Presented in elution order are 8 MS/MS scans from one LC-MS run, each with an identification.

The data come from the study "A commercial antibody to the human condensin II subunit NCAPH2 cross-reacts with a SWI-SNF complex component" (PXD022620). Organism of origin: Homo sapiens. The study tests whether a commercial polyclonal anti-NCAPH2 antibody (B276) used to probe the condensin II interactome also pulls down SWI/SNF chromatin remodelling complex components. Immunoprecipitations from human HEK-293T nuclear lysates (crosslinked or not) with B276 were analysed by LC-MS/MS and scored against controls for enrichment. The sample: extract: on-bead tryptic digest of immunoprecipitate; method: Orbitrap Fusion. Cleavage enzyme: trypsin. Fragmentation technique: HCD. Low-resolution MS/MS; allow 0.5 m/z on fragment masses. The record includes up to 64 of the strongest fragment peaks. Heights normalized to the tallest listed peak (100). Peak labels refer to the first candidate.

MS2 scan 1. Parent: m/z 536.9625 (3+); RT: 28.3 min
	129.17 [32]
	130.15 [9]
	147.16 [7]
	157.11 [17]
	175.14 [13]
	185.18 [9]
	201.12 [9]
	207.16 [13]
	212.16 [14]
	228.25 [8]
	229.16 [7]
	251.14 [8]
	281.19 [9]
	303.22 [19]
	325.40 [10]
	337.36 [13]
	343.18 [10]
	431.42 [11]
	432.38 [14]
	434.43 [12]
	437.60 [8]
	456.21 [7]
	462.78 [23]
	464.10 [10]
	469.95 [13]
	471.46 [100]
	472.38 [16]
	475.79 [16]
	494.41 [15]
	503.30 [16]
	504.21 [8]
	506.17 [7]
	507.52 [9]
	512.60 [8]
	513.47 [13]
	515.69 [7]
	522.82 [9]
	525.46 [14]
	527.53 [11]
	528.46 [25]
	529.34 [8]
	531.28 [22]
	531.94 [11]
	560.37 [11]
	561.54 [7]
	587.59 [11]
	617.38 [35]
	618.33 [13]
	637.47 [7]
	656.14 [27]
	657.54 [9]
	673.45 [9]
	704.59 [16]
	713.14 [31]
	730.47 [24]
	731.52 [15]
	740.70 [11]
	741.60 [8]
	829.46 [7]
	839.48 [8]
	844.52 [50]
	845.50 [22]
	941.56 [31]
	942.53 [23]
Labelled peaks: 129.17 = y1-H2O; 147.16 = y1; 157.11 = a2; 185.18 = b2; 303.22 = y2; 337.36 = y5(2+); 431.42 = y3; 475.79 = y11(3+); 522.82 = y8(2+); 525.46 = b9(2+); 531.28 = parent-H2O(3+); 560.37 = y4; 587.59 = y9(2+); 656.14 = y10(2+); 673.45 = y5; 713.14 = y11(2+)
Peptide matches:
* ALNHEIEELEKRK | near certain, 99%
Calculated monoisotopic mass: 1607.8631 Da

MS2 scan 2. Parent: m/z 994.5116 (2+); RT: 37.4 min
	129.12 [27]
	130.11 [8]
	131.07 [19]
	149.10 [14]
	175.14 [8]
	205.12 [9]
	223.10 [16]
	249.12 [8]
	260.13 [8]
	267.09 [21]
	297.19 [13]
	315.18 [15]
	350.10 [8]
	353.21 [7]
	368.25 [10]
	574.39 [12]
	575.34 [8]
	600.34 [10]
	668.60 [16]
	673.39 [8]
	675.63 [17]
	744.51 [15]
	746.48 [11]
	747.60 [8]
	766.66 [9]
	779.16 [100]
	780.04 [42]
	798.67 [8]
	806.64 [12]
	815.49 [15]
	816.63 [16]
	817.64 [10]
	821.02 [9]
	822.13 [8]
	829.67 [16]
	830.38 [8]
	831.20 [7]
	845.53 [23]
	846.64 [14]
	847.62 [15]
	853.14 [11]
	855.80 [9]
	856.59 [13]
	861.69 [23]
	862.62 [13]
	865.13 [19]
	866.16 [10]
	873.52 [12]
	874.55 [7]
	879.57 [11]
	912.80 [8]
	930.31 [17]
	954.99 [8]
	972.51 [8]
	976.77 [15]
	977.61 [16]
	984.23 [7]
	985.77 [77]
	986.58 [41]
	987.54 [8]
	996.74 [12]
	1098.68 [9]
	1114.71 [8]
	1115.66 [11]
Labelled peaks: 129.12 = y1-H2O; 249.12 = b2-H2O; 260.13 = y2; 267.09 = b2; 350.10 = b3-H2O; 368.25 = b3; 574.39 = y5; 600.34 = b5-H2O; 673.39 = y6; 744.51 = y7; 746.48 = b6; 861.69 = y15(2+); 873.52 = y8; 930.31 = y16(2+); 985.77 = parent-H2O(2+); 986.58 = y9; 987.54 = y9 isotope; 1114.71 = y10; 1115.66 = b9
Peptide matches:
* EHTSYKQQLEAVNEAIK | near certain, 99%
Calculated monoisotopic mass: 1987.0011 Da

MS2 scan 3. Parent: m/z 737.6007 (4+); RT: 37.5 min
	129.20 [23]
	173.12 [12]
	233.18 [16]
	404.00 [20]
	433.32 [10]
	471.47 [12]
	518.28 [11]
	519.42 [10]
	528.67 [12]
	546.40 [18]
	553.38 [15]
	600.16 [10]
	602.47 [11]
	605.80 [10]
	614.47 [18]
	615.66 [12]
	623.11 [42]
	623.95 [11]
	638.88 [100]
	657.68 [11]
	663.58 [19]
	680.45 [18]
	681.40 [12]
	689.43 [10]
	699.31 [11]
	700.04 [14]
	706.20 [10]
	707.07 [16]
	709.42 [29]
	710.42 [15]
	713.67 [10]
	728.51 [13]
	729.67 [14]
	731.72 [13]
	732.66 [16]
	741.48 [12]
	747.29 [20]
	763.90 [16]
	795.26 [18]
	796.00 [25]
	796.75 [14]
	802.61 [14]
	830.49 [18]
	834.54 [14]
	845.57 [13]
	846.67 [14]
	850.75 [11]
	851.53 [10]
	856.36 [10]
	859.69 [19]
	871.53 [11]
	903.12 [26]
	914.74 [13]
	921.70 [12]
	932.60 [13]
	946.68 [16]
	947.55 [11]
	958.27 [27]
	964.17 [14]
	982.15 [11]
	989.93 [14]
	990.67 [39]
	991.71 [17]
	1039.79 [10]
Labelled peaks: 404.00 = b7(2+); 433.32 = b4 or y3-NH3; 546.40 = b5; 709.42 = b6; 710.42 = b6 isotope; 795.26 = y12(2+) or b14(2+); 802.61 = y6; 859.69 = y13(2+) or b15(2+); 903.12 = y14(2+); 946.68 = y15(2+); 989.93 = y16(2+)
Peptide matches:
* ASHHIYPYSSSQDDEEWLRPVM(+15.99)RK | very likely, 90%
Calculated monoisotopic mass: 2946.3719 Da

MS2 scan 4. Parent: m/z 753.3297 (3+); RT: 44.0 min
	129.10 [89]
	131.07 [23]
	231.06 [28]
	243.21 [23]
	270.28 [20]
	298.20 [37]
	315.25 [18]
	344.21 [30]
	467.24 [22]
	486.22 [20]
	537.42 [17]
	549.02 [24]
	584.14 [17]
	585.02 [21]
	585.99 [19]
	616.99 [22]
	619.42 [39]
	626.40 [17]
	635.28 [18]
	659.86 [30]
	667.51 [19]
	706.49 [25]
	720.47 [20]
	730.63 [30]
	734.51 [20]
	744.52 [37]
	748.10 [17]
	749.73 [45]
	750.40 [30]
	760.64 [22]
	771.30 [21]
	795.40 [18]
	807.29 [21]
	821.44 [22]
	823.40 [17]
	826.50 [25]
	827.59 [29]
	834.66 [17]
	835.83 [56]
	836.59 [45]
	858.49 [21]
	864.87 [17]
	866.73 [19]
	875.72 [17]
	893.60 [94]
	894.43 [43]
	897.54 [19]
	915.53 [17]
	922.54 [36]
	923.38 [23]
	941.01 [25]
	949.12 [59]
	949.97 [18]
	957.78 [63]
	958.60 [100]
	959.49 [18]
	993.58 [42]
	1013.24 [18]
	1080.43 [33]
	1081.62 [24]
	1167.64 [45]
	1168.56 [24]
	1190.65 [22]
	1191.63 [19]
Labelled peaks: 231.06 = b2; 344.21 = b3; 619.42 = y6; 659.86 = b13-H2O(2+); 706.49 = y14(2+); 734.51 = y7; 749.73 = y15(2+); 807.29 = y16(2+); 821.44 = y8; 835.83 = y17(2+); 893.60 = y18(2+); 922.54 = y9; 923.38 = y9 isotope; 957.78 = y19(2+); 993.58 = y10; 1167.64 = y12; 1168.56 = y12 isotope
Peptide matches:
* DDIEDGDSMISSATSDTGSAKR | near certain, 99%
Calculated monoisotopic mass: 2256.9652 Da

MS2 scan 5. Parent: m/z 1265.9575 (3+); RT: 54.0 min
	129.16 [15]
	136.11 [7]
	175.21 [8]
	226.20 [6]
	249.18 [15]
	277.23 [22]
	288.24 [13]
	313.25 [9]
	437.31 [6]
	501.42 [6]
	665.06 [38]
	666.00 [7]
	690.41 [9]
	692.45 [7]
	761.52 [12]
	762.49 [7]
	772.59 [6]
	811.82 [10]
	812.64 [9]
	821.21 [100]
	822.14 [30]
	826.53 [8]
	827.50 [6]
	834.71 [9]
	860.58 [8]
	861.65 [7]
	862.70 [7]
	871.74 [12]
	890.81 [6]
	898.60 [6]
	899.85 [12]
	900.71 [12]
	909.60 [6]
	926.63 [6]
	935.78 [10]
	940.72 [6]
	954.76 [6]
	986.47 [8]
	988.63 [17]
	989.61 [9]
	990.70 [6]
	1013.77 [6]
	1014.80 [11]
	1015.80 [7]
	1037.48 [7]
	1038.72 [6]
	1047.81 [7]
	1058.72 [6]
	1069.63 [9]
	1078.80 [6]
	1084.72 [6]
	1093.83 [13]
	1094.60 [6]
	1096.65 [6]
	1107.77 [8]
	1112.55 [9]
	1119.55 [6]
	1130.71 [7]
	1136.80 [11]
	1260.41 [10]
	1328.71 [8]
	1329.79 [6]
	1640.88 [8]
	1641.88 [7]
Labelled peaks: 136.11 = imm Y; 175.21 = y1; 249.18 = a2; 277.23 = b2; 288.24 = y2; 665.06 = y12(2+); 690.41 = y5; 692.45 = b6; 761.52 = y6; 762.49 = y6 isotope; 772.59 = y15(2+); 821.21 = y16(2+); 860.58 = y7; 871.74 = y17(2+); 935.78 = y19(2+); 988.63 = y8; 989.61 = y8 isotope; 1014.80 = y21(2+); 1069.63 = b22-H2O(2+) or y33(3+); 1078.80 = b22(2+); 1084.72 = y23-H2O(2+); 1093.83 = y23(2+); 1260.41 = parent-H2O(3+); 1328.71 = y12; 1329.79 = y12 isotope; 1640.88 = y16; 1641.88 = y16 isotope
Peptide matches:
* IYISNTFSPSKAEGDSAGTAGTPGGTPAGDKVASWELR | very likely, 90%
Calculated monoisotopic mass: 3794.8388 Da

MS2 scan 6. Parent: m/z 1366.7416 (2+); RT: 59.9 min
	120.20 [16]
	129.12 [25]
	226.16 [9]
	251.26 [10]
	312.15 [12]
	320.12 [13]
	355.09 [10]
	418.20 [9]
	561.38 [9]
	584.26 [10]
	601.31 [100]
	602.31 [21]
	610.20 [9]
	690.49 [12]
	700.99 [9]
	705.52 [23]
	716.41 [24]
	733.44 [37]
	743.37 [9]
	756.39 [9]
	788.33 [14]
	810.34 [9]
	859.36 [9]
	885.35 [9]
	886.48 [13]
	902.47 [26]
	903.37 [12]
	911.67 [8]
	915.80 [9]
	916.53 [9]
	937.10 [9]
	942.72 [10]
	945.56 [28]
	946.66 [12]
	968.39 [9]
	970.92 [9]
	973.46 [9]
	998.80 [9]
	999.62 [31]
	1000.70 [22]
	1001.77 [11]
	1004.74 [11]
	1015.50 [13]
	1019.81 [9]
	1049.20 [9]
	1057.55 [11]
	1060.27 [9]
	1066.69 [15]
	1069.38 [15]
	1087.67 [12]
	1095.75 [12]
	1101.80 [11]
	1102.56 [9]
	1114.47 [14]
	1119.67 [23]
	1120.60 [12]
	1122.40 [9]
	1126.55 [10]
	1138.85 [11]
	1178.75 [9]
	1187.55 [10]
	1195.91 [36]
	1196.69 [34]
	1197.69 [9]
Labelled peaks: 129.12 = y1-H2O; 584.26 = y5-NH3; 601.31 = y5; 602.31 = y5 isotope; 705.52 = a7; 716.41 = b7-NH3 or y6; 733.44 = b7; 902.47 = y8; 903.37 = y8 isotope; 945.56 = b9; 946.66 = b9 isotope; 1015.50 = y9; 1114.47 = y10
Peptide matches:
* LAGLLQHPDPIVINHVISVDPNDQK | very likely, 90%
Calculated monoisotopic mass: 2731.4657 Da

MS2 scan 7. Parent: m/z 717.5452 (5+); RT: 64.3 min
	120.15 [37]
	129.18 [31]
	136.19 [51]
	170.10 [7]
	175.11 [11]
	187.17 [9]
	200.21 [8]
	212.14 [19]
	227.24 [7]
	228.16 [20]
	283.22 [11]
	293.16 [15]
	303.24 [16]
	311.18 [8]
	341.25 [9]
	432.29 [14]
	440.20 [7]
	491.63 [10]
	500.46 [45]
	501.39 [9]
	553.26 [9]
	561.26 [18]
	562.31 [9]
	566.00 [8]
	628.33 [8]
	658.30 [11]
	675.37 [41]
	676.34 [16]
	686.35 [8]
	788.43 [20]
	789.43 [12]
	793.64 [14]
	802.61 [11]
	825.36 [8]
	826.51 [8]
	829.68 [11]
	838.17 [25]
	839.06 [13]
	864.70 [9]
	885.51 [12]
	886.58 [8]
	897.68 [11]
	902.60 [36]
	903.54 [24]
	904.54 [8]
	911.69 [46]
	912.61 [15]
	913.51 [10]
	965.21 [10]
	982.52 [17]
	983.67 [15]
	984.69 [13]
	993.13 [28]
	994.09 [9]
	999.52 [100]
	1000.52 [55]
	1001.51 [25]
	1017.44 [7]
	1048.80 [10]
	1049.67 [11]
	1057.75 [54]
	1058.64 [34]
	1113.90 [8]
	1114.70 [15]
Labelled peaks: 120.15 = imm F; 136.19 = imm Y; 170.10 = b2-NH3; 175.11 = y1; 187.17 = b2; 303.24 = y2; 432.29 = y3; 500.46 = y8(2+); 561.26 = y4; 562.31 = y4 isotope; 566.00 = y9(2+); 628.33 = b6; 658.30 = y5-NH3; 675.37 = y5; 676.34 = y5 isotope; 788.43 = y6; 789.43 = y6 isotope; 802.61 = b14(2+); 838.17 = b15(2+); 885.51 = b8-H2O or y7-NH3; 902.60 = y7; 911.69 = b16(2+); 993.13 = b17(2+); 999.52 = y8; 1000.52 = y8 isotope; 1017.44 = b9; 1057.75 = b18(2+); 1113.90 = b19(2+)
Peptide matches:
* ADAQQNKFNKDQQSAFYEILNMPNLNEEQR | near certain, 99%
Calculated monoisotopic mass: 3582.6798 Da

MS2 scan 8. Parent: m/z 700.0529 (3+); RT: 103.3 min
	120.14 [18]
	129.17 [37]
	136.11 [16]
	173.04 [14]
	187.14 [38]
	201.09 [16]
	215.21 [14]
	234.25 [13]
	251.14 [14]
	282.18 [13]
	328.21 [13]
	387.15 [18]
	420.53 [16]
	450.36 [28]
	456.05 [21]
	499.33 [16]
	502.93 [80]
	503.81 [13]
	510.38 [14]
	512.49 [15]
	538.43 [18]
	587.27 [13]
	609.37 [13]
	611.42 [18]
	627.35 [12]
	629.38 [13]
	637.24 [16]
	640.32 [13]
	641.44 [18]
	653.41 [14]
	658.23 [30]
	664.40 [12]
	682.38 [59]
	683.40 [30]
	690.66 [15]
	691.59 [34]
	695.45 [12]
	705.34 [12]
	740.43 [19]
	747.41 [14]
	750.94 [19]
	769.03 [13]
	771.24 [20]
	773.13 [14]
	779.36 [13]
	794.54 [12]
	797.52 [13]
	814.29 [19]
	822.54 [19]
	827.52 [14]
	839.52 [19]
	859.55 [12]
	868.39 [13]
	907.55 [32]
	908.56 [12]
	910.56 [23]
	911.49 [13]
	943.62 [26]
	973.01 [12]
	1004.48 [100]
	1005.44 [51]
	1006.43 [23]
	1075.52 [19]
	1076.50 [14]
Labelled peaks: 129.17 = y1-H2O; 173.04 = a2; 201.09 = b2; 234.25 = y2; 282.18 = b3-H2O; 502.93 = y10(2+); 512.49 = b10(2+); 538.43 = y11(2+); 641.44 = b6; 740.43 = b7; 839.52 = b8; 907.55 = y9; 908.56 = y9 isotope; 910.56 = b9; 911.49 = b9 isotope; 1004.48 = y10; 1005.44 = y10 isotope; 1075.52 = y11; 1076.50 = y11 isotope
Peptide matches:
* LSVLDLVVALAPCADEAAISK | very likely, 90%